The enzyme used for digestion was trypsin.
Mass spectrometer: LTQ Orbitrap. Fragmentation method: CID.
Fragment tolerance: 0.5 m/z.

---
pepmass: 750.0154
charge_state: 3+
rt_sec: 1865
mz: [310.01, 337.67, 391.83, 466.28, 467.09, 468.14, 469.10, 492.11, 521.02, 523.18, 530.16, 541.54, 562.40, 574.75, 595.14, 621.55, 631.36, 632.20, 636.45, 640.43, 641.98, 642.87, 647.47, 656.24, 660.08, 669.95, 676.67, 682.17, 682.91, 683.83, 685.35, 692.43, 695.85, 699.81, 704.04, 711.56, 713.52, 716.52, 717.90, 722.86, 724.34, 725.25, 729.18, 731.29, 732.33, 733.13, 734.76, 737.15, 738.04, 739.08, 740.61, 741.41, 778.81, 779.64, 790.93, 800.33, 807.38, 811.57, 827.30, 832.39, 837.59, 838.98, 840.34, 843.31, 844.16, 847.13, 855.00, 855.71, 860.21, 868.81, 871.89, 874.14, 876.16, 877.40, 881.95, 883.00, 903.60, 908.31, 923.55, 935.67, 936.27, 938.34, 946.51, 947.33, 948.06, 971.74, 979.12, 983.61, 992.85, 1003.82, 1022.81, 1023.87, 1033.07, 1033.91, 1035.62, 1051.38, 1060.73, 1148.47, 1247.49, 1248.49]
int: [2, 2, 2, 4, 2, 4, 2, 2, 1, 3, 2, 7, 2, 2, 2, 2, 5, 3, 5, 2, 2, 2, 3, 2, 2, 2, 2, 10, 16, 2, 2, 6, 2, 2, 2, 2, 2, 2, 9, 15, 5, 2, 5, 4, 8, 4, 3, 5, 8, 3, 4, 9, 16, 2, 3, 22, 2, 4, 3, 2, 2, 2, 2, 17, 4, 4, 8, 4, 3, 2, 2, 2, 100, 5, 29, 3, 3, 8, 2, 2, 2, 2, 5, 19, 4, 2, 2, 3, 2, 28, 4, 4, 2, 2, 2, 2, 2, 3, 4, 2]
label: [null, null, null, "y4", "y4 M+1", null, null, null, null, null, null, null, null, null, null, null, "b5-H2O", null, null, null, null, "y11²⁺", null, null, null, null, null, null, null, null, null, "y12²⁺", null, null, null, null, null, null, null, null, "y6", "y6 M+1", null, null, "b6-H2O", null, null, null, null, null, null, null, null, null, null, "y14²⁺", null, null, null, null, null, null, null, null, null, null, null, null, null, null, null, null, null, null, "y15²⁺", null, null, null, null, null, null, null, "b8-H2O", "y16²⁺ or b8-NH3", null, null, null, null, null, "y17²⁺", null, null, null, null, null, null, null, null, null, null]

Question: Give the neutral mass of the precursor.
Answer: (m/z − 1.00728) × 3 = 2247.024 Da.

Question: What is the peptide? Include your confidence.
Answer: QIIMYTDVSDVKMEEGSM(ox)R
Match confidence: near certain, 98%
Could also be: nothing close

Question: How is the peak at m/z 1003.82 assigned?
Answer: The signal at m/z 1003.82 corresponds to y17²⁺, namely the last 17 residues (IMYTDVSDVKMEEGSMR), charge 2+.

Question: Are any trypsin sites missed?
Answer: The chain stayed uncut after K12, which makes 1.